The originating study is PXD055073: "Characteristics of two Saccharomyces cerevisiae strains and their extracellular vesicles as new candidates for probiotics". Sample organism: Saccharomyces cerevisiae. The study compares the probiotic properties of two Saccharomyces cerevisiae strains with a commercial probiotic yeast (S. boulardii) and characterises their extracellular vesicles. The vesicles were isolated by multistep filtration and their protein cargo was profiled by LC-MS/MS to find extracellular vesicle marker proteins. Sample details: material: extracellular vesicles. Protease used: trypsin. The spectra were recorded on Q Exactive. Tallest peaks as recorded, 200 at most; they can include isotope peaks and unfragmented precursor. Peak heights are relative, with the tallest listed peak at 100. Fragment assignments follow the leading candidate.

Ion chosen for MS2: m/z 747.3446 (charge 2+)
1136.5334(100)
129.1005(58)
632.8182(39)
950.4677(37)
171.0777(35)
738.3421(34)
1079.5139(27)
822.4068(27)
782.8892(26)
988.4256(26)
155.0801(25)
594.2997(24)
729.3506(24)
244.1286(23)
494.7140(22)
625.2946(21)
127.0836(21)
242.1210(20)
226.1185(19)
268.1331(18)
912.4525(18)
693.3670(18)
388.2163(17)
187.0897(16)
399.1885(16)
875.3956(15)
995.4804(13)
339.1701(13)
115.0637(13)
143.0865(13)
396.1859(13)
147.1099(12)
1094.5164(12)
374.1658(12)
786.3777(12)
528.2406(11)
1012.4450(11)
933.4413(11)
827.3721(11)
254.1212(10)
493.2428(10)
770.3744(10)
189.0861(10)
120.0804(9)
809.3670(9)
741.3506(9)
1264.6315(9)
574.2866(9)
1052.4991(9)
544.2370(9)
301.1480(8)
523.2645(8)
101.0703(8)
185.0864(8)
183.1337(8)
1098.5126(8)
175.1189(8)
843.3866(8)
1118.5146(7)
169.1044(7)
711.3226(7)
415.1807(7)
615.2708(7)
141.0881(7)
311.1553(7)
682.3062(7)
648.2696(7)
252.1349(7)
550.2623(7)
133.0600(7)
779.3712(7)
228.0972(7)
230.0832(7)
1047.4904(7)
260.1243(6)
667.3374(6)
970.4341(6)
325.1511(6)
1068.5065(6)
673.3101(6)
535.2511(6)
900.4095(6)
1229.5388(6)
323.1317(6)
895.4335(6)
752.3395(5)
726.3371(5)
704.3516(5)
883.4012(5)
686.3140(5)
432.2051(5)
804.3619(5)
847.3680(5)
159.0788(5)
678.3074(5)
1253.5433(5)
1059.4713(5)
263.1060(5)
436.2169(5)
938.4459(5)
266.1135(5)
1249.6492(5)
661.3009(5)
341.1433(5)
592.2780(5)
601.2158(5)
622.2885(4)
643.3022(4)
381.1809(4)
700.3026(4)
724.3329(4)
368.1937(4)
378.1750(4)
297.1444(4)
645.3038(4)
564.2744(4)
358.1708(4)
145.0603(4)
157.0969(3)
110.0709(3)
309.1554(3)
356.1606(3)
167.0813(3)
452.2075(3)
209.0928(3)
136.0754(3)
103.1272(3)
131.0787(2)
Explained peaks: 175.1189 y1; 523.2645 y4; 594.2997 y5; 693.3670 y6; 822.4068 y7; 950.4677 y8; 1079.5139 y9; 1136.5334 y10; 1264.6315 y11; 632.8182 y11²⁺; 358.1708 b3; 544.2370 b5; 900.4095 b8; 550.2623 b10²⁺; 378.1750 y3-NH3; 933.4413 y8-NH3; 1118.5146 y10-H2O; 341.1433 b3-NH3; 738.3421 prec-H2O²⁺; 101.0703 imm Q; 136.0754 imm Y
Likeliest peptide: NDKGEQEVAQGYR
ID confidence: 90%
Formula: C61H96N20O24; Calculated monoisotopic mass: 1492.6906 Da; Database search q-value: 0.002; From protein: NADP-specific glutamate dehydrogenase 1 (GDH1, P07262); Taxon: Saccharomyces cerevisiae; Cleavage: one end was not made by the enzyme; Residues the ladder does not order: N1-D2, G11-Y12